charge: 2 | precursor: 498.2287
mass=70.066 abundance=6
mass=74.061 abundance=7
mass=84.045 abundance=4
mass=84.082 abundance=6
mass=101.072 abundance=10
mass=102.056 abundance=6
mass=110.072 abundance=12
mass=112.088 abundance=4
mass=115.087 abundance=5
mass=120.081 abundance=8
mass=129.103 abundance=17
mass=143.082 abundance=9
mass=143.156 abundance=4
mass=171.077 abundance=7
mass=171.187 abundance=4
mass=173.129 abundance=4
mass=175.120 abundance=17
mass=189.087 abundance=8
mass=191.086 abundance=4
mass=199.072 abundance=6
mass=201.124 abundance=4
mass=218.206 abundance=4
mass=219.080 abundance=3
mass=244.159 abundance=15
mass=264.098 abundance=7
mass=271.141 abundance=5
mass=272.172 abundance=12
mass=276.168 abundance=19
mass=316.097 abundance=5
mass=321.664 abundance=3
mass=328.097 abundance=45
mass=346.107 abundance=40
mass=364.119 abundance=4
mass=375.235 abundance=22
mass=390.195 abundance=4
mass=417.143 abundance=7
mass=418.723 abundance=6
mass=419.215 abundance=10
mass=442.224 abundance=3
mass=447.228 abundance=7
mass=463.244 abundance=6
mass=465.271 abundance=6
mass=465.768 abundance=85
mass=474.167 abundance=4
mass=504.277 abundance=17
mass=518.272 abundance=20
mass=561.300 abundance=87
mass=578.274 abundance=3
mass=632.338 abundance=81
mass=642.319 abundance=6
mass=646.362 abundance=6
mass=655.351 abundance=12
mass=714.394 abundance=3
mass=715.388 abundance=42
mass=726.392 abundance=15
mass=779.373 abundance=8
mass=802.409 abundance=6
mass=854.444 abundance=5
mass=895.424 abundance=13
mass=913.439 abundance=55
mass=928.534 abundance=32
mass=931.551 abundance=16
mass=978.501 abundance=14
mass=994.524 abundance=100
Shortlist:
  ESM(+15.99)AGEVTR, 0.99
PTMs: oxidation on M3; Theoretical neutral mass: 994.4390 Da; Precursor mass error: +3.9 ppm; Matched intensity: 35%; Organism: Homo sapiens; Order taken from the database: E1-S2
Ions assigned: imm T = 74.061, imm E-18 = 84.045, a1 = 102.056, imm R-17 = 112.088, y1 = 175.120, a2 = 189.087, b2-18 = 199.072, y2 = 276.168, b3-18 = 346.107, b3 = 364.119, y3 = 375.235, y7^2 = 390.195, b4-18 = 417.143, b5-18 = 474.167, y4 = 504.277, y5 = 561.300, y6 = 632.338, y7 = 779.373, y8-64 = 802.409

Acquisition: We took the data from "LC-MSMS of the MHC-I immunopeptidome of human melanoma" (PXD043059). The sample analysed here came from Homo sapiens. Sample details: extract: MHC class I immunoprecipitated peptides. Digestion: none; peptides measured without protease treatment. Run on orbitrap.